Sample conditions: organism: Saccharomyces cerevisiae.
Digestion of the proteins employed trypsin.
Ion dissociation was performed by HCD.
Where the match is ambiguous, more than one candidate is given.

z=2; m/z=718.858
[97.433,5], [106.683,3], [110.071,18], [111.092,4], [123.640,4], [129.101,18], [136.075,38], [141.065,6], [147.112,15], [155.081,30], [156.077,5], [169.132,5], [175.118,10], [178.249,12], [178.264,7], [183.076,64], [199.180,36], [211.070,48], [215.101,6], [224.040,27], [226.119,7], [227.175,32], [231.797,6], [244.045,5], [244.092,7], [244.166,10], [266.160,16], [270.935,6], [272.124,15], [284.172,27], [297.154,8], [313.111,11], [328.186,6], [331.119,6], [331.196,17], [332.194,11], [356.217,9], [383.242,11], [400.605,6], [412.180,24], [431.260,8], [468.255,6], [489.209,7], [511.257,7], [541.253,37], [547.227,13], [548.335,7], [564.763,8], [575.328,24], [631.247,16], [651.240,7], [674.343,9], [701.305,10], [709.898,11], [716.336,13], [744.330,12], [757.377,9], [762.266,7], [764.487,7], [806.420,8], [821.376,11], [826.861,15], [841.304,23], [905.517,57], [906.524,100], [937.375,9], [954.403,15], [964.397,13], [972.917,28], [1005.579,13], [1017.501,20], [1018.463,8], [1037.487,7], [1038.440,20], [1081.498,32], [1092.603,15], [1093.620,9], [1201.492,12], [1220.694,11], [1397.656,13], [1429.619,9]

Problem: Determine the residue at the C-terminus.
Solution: That is lysine (K).

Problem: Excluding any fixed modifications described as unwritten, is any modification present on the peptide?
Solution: Yes. Modification entry: oxidation on M6.

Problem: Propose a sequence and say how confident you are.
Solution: ILEPYM[+15.9949]QDVANK
Assignment confidence: 99%

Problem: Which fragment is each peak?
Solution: 129.101: y1-H2O | 136.075: immonium Y | 147.112: y1 | 199.180: a2 | 227.175: b2 | 332.194: y3 | 356.217: b3 | 431.260: y4 | 541.253: y9 2+ | 674.343: y6 | 757.377: y7-CH4SO | 821.376: y7 | 1017.501: y9-CH4SO | 1081.498: y9

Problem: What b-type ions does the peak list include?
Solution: b2 and b3.

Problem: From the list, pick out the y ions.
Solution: y1, y3, y4, y6, y7 and y9.

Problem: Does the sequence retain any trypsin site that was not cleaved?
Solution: There are none.